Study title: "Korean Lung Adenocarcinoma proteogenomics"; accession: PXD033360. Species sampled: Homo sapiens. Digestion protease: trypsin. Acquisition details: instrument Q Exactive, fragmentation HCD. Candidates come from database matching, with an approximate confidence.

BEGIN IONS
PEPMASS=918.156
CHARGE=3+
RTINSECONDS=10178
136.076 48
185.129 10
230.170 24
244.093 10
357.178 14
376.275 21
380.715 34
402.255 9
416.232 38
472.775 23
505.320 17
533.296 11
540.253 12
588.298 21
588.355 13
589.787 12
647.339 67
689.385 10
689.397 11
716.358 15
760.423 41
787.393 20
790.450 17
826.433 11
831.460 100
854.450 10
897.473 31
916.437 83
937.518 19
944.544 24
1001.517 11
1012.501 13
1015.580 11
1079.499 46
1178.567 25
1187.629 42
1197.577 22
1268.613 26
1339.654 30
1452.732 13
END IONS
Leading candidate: [+229.1629]-ATMNLALAGDILAAGQDAHC[+57.0215]QLLR
Reliability: high, 99%
Next best: n/a
Theoretical neutral mass: 2751.4363 Da
Intensity explained: 50%
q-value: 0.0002
Protein's organism: Homo sapiens
Measured neutral mass: 2751.446 Da
Labelled peaks: 185.129 (int(LA)) | 230.170 (intact tag) | 244.093 (int(QD)) | 357.178 (int(LAGD)) | 402.255 (b2) | 533.296 (b3) | 647.339 (b4) | 760.423 (b5) | 826.433 (y6) | 831.460 (b6) | 897.473 (y7) | 944.544 (b7) | 1012.501 (y8) | 1015.580 (b8) | 1187.629 (b10) | 1197.577 (y10) | 1268.613 (y11) | 1339.654 (y12) | 1452.732 (y13)